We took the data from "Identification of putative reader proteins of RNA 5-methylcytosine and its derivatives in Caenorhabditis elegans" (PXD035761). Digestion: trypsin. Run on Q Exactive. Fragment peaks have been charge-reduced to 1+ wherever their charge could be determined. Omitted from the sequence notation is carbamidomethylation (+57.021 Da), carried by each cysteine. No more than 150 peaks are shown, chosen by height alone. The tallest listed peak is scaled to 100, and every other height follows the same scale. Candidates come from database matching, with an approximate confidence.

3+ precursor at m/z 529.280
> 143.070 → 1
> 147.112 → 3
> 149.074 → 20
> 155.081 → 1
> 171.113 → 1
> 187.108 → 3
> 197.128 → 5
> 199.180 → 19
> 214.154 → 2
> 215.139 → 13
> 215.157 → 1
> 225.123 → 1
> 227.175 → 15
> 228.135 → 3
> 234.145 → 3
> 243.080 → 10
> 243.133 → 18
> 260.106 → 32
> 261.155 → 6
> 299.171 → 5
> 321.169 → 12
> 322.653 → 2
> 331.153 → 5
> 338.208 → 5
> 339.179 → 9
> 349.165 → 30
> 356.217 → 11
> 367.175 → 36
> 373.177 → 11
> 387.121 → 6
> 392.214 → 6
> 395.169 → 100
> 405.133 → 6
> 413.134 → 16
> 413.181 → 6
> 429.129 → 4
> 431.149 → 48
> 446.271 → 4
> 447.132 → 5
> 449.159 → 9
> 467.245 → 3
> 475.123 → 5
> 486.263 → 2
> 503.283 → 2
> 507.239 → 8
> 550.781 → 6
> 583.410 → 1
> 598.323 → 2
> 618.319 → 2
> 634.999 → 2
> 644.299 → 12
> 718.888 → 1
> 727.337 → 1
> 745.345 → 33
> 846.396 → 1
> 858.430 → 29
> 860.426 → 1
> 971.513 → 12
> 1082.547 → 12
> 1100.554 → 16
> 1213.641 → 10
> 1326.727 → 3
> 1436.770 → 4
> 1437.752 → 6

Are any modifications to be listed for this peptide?
Modifications to report: none.

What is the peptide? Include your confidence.
MQLLEIITHDGTSK
Estimated confidence: very high
Next best: nothing close

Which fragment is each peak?
mz,ion
745.345,y7
260.106,b2
858.430,y8
1100.554,y10
971.513,y9
1082.547,y10-H2O
644.299,y6
356.217,internal LLE
373.177,y7²⁺
1213.641,y11
243.080,b2-NH3
507.239,y5
392.214,y4
1437.752,y13-NH3
550.781,y10²⁺
338.208,internal LLE-H2O
1436.770,y13-H2O
1326.727,y12
234.145,y2
147.112,y1
322.653,y6²⁺
598.323,y11-H2O²⁺
486.263,y9²⁺
727.337,y7-H2O
718.888,y13-H2O²⁺

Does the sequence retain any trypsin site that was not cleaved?
None were missed.

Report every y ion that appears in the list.
y1, y2, y4, y5, y6, y7, y8, y9, y10, y11 and y12.

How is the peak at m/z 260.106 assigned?
m/z 260.106 is b2: the first 2 residues (MQ), charge 1+.